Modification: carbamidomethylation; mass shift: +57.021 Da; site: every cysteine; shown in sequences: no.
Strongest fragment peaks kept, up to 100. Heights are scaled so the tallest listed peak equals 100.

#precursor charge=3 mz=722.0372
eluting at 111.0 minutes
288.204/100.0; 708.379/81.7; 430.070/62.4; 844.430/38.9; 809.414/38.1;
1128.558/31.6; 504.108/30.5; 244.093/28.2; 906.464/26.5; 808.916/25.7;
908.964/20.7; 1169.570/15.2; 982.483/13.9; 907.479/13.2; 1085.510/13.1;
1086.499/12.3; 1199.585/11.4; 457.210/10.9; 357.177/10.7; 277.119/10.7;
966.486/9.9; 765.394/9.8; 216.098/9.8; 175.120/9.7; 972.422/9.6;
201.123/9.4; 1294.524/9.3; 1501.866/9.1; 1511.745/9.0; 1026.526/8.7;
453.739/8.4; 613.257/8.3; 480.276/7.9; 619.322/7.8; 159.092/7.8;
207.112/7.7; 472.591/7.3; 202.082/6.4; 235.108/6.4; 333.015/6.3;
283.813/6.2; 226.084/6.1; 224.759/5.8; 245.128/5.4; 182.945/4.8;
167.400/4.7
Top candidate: LSFEASNPPFDVGRPFDLR (confidence 99%)
Chemical formula: C99H146N26O29
Calculated mass: 2163.0749 Da
Explained intensity: 51%
Bond coverage: 9 of 18
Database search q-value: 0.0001
From protein: Transmembrane protein 131 (Tmem131, O70472)
Residues whose order the peaks leave open: L1-S2, P8-D11, V12-D17
Fragment assignments: 175.120 -> y1, 201.123 -> b2, 202.082 -> int SN, 207.112 -> int SF-CO, 235.108 -> int SF, 245.128 -> int PF, 277.119 -> int FE, 288.204 -> y2, 457.210 -> int PPFD, 480.276 -> y8^2, 708.379 -> y12^2, 765.394 -> y13^2, 808.916 -> y14^2, 809.414 -> y14^2+i, 844.430 -> y15^2, 908.964 -> y16^2, 982.483 -> y17^2

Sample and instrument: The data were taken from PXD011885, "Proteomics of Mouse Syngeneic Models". The origin of the sample is Mus musculus. Conditions of this sample: strain: F9; tumor type: teratocarcinoma; extract: membrane-enriched fraction. The enzyme used for digestion was trypsin. MS2 spectra: HCD, acquired on Q Exactive.